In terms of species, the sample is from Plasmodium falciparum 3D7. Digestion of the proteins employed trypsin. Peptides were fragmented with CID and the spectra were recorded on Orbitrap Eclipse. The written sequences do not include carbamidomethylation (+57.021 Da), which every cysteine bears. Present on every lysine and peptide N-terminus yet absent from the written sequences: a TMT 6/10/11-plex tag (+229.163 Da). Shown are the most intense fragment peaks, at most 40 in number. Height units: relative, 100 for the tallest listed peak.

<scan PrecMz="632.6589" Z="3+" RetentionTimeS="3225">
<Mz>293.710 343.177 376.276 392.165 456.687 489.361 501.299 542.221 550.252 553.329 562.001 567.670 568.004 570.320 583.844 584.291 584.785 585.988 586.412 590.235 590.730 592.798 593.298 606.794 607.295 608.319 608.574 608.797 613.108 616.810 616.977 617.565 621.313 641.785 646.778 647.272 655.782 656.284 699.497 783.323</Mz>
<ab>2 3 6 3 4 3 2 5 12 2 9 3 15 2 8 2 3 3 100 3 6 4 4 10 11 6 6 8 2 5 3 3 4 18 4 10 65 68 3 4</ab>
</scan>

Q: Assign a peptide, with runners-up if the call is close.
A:
1. RDS[Phospho]DEGNNIPLK (prob. 99%)

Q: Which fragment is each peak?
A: 586.412 (y3); 656.284 (b9 2+ isotope); 655.782 (b9 2+); 550.252 (b8-H3PO4 2+); 607.295 (b9-H3PO4 2+ isotope); 606.794 (b9-H3PO4 2+); 647.272 (b9-NH3 2+); 590.730 (b8-NH3 2+); 376.276 (y1); 542.221 (b7 2+); 456.687 (b5 2+); 783.323 (b4); 646.778 (b9-H2O 2+); 699.497 (y4); 343.177 (b4-H3PO4 2+); 590.235 (b8-H2O 2+); 489.361 (y2); 392.165 (b4 2+); 293.710 (y3 2+); 570.320 (b3-H3PO4); 501.299 (b2)

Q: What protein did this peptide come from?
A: Condensin complex subunit 1, putative (PF3D7_1403100, C6S3H2), residues 227 to 238.